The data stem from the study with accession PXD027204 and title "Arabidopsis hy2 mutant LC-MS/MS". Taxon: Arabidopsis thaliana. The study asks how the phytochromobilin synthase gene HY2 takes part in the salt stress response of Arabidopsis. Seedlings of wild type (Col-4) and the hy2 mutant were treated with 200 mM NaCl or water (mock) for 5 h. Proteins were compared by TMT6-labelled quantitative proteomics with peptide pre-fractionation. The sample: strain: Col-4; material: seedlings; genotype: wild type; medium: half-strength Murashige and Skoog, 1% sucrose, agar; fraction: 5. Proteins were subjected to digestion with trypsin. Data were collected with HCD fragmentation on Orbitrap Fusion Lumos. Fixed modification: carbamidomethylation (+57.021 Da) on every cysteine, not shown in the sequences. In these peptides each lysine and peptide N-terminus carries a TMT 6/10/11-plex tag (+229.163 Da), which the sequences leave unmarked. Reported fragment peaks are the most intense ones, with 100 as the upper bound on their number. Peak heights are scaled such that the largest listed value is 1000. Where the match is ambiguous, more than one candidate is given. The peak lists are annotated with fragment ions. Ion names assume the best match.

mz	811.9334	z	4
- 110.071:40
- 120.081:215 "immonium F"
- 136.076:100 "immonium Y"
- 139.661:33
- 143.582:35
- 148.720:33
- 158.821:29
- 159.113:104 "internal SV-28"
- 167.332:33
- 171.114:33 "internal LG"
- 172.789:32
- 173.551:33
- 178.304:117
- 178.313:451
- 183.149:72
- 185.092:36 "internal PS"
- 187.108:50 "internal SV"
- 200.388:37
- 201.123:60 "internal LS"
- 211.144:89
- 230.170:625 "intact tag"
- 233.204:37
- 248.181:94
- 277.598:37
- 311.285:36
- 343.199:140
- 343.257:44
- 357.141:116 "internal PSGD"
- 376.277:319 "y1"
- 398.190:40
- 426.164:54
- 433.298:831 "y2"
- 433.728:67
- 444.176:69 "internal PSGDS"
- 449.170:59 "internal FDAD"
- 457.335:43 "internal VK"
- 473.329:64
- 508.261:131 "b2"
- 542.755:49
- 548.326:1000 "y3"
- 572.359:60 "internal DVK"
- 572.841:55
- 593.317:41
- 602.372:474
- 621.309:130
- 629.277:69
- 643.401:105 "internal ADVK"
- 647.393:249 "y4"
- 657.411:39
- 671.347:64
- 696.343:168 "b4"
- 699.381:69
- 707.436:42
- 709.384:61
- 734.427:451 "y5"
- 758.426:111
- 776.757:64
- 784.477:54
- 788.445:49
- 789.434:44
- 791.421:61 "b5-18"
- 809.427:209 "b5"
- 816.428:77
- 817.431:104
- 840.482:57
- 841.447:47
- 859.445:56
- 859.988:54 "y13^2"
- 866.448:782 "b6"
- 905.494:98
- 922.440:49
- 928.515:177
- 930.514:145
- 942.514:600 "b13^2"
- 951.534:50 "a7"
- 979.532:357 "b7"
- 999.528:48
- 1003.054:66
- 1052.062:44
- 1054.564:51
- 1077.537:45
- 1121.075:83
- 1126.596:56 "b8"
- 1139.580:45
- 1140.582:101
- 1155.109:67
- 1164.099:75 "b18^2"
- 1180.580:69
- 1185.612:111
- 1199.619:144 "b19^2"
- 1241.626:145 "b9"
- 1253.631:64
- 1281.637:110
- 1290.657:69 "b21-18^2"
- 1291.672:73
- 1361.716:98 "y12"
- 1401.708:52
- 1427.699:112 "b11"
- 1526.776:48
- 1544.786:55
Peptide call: YDSTLGIFDADVKPSGDSALSVDGK 0.99
Modifications: only the fixed ones
Calculated monoisotopic mass: 3243.7119 Da
Bonds covered: 17 of 24
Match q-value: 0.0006
Residues whose order the peaks leave open: Y1-D2, S3-T4, A10-D11, P14-S18